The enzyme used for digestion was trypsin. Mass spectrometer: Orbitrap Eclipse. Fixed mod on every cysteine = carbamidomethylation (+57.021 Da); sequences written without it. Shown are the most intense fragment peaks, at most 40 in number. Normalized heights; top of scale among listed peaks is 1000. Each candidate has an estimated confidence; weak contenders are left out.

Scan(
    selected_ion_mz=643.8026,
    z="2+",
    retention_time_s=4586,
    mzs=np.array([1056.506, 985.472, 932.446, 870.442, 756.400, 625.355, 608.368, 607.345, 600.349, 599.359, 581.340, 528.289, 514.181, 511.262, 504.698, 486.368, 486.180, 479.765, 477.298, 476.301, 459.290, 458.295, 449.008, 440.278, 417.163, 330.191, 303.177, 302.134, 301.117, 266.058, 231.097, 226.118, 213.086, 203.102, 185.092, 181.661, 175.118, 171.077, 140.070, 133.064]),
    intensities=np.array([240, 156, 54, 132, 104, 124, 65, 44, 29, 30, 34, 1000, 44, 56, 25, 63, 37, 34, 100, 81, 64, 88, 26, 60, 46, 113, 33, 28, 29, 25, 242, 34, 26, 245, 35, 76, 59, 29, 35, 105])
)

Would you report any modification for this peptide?
No, nothing to report.

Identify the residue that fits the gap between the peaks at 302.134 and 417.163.
Between the peaks lies a gap of 115.029, matching aspartate (D), for which the residue mass is 115.027.

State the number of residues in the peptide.
11 amino acid residues.

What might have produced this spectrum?
TEADNIDPQQR (0.99)

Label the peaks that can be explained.
175.118,y1
203.102,a2
213.086,b2-H2O
226.118,int PQ
231.097,b2
301.117,int ADN
302.134,b3
303.177,y2
417.163,b4
511.262,y4-NH3
514.181,b5-NH3
528.289,y4
756.400,y6
870.442,y7
985.472,y8
1056.506,y9

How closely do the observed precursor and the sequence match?
The expected m/z is 643.8022, making the error +0.6 ppm.